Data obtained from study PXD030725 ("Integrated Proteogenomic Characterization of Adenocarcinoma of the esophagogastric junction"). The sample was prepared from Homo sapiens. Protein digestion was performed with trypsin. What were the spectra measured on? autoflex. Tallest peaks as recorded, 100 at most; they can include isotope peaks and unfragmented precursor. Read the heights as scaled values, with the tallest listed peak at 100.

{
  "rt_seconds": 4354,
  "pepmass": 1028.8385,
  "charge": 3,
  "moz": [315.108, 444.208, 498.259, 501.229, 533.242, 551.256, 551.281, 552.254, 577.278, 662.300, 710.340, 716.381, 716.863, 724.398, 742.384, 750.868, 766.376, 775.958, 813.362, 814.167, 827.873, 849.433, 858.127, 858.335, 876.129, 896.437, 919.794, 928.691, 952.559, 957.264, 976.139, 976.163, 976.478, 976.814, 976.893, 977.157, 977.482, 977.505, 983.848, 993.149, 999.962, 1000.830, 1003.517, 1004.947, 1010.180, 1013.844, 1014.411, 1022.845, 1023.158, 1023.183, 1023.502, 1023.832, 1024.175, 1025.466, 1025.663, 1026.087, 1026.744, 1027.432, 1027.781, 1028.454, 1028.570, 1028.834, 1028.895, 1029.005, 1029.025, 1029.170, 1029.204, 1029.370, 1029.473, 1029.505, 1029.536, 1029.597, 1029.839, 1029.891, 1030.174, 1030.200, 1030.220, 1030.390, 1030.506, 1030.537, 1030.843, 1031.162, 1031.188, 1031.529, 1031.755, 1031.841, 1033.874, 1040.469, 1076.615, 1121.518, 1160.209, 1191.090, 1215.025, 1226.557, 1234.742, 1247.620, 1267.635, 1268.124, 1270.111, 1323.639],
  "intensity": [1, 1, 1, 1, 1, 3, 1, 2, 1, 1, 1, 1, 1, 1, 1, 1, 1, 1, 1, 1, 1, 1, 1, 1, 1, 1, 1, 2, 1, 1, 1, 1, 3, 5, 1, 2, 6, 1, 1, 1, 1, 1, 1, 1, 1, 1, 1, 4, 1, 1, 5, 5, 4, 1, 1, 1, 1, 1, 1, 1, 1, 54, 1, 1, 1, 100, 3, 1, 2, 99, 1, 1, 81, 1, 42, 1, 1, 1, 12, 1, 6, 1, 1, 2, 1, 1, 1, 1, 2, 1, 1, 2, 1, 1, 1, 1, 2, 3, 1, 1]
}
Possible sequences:
1) ASPGHTPGC[Carbamidomethyl]VTFVLNDHSMAFTGDALLIR, toss-up
Neutral mass: 3083.494 Da
Matched peaks: 1028.83 is precursor³⁺, 1022.85 is precursor-H2O³⁺, 551.26 is b6, 1076.62 is y10, 1267.64 is y23²⁺, 1004.95 is b19²⁺, 533.24 is b11²⁺, 1040.47 is b20²⁺, 716.38 is y13²⁺, 1023.18 is precursor-H2O³⁺ 13C